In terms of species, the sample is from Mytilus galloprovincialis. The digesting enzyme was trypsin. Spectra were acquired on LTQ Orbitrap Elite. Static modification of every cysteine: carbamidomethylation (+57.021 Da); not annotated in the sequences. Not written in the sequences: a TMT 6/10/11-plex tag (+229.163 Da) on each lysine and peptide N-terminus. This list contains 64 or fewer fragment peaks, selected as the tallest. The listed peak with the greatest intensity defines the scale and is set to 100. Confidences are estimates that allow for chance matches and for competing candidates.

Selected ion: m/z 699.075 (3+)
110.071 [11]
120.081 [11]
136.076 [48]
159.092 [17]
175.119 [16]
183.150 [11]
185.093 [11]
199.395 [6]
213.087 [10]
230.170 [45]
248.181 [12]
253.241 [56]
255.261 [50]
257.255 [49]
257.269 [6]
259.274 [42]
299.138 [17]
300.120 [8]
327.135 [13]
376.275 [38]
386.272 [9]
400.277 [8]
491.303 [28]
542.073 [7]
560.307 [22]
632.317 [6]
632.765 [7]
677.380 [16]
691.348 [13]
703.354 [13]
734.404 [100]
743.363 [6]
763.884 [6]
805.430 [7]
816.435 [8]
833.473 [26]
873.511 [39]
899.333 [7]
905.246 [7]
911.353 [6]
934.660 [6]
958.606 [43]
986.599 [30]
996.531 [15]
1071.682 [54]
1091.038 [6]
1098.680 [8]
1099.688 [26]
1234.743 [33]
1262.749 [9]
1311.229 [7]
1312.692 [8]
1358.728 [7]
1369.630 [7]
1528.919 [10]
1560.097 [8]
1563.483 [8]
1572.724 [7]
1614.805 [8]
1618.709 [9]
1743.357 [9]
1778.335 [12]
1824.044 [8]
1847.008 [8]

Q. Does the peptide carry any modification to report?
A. The answer is no.

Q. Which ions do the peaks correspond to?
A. 120.081 -> immonium F, 136.076 -> immonium Y, 159.092 -> immonium W, 230.170 -> whole tag, 376.275 -> y1, 386.272 -> b1, 491.303 -> y2, 677.380 -> y3, 734.404 -> y4, 816.435 -> y5-NH3, 833.473 -> y5, 873.511 -> b6, 958.606 -> a7, 986.599 -> b7, 996.531 -> y6, 1071.682 -> a8, 1099.688 -> b8, 1262.749 -> b9

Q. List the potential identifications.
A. RPFGVSLLYVGWDK
Reliability: 0.99
Could also be: none in contention

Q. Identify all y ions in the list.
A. y1, y2, y3, y4, y5 and y6.

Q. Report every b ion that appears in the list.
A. b1, b6, b7, b8 and b9.

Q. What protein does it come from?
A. Poly [ADP-ribose] polymerase (MGAL_10B060270, A0A8B6H7E1), residues 450 to 463 (other genes whose proteins hold it: 2).